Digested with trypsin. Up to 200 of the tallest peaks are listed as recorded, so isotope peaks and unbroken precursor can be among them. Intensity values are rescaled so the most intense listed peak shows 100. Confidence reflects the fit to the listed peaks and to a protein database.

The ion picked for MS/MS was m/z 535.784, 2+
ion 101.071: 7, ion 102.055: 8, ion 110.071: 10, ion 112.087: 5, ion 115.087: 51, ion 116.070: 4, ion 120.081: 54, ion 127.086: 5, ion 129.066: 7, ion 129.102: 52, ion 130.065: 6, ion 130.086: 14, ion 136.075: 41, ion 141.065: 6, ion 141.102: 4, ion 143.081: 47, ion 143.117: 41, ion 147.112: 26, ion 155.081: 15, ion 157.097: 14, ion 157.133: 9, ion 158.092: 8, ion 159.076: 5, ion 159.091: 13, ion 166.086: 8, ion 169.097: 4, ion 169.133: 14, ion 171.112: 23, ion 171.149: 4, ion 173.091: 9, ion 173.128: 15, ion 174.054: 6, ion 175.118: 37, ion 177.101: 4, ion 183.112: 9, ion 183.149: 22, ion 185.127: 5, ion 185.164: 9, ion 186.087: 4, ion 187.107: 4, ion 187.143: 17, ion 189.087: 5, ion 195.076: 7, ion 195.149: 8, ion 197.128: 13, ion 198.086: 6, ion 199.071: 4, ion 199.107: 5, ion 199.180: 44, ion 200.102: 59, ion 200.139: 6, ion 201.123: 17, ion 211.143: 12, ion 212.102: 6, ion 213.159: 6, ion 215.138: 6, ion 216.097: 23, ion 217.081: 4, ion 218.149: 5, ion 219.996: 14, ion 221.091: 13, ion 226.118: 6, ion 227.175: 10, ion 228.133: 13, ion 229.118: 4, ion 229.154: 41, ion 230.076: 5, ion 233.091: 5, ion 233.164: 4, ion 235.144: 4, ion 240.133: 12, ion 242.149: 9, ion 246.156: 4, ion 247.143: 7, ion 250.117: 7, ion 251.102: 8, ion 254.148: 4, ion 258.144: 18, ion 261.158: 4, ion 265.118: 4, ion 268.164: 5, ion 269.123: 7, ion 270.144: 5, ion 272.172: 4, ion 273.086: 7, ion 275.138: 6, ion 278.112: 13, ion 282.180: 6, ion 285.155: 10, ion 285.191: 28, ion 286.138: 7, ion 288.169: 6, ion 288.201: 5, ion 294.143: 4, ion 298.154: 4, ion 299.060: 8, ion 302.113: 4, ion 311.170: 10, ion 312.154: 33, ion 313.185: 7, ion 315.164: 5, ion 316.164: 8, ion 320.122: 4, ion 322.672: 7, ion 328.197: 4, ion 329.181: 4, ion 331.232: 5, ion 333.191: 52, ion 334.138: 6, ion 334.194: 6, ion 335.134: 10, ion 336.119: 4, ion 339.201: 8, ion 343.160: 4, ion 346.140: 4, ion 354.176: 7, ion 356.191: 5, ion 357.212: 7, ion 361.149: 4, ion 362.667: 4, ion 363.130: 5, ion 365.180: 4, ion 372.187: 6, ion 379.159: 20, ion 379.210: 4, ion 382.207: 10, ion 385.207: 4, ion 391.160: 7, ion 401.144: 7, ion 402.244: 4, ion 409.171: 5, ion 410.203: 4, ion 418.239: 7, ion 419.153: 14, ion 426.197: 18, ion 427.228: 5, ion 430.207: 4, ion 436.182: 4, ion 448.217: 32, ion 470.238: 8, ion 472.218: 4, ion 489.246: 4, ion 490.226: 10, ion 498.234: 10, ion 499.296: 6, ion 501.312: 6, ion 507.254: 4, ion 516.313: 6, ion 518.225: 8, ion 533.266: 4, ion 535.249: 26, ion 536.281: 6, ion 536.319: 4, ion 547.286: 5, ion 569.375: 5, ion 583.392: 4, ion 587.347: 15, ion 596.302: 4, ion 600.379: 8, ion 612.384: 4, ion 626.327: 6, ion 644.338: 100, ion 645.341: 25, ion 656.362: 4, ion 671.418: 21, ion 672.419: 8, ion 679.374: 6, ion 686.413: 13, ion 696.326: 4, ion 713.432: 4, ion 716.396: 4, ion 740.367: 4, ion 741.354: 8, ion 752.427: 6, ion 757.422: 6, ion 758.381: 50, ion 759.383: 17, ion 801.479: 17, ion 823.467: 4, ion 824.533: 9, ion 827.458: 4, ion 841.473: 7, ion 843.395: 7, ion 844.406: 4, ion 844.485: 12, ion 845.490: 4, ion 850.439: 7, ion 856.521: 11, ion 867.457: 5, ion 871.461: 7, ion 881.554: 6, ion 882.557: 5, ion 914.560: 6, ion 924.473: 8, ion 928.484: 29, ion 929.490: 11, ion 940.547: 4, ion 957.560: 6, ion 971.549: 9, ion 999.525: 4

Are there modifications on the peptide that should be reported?
No, nothing to report.

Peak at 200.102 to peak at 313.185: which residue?
Gap of 113.083 observed, consistent with residue mass 113.084 for leucine or isoleucine (L/I).

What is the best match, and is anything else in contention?
AAGLNPVDWK (confident, 99%)

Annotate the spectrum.
644.338: y5, 200.102: b3, 333.191: y2, 129.102: y1-H2O, 115.087: a2, 758.381: y6, 143.081: b2, 312.154: PVD internal, 448.217: y3, 928.484: y8, 285.191: a4, 147.112: y1, 645.341: y5 isotope, 426.197: NPVD internal, 759.383: y6 isotope, 130.086: y1-NH3, 159.091: immonium W, 929.490: y8 isotope, 382.207: GLNP internal, 285.155: GLN internal, 311.170: NPV internal, 498.234: PVDW internal, 242.149: AGL internal, 316.164: y2-NH3, 741.354: y6-NH3, 313.185: b4, 871.461: y7, 322.672: y5^2, 626.327: y5-H2O, 334.194: y2 isotope, 547.286: y4, 427.228: b5, 356.191: AGLN internal, 507.254: b6-NH3, 740.367: y6-H2O, 999.525: y9, 410.203: b5-NH3, 430.207: y3-H2O

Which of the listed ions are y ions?
y1, y2, y3, y4, y5, y6, y7, y8 and y9.

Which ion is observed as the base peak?
m/z 644.338: y5, the last 5 residues (PVDWK), charge 1+.